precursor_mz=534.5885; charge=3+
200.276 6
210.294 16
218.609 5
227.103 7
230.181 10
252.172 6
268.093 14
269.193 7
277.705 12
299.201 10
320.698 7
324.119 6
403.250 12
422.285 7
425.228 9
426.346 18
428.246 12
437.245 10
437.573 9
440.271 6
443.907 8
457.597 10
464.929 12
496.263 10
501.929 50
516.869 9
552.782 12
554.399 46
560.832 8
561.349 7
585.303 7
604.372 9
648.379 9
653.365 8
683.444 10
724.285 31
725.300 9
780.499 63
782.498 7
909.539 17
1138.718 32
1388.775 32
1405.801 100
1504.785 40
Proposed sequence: S[+79.9663]ES[+79.9663]PK[+4.0251]EPEQLR[+6.0201]K[+4.0251] (0.99)
PTMs: phosphorylation on S1, phosphorylation on S3, a SILAC label on K5, a heavy SILAC label on R11 and a SILAC label on K12
Chemical formula: C54[13C]6H96[2H]8N18O28P2
Monoisotopic mass: 1600.7446 Da
Share of listed intensity explained: 44%
Cleavages seen: 7 of 11
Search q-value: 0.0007
Precursor neutral mass: 1600.744 Da
Residues the ladder does not order: S1-E2, P4-K5, L10-K12
Peaks accounted for:
227.103 int EP
230.181 int PK[+4.0251]
269.193 y4-NH3++
277.705 y4++
426.346 y3
501.929 precursor-H3PO4+++
554.399 y4
561.349 y9-NH3++
604.372 y10-H3PO4++
653.365 y10++
683.444 y5
724.285 b6-H3PO4
780.499 y6
909.539 y7
1138.718 y9

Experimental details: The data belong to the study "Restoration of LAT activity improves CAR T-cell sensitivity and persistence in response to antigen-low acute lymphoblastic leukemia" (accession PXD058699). The biological material was derived from Homo sapiens. Peptides were produced with trypsin as the protease. MS instrument: Q Exactive HF-X. The peak lists were processed by MaxQuant, which moves fragments of known charge to their 1+ m/z.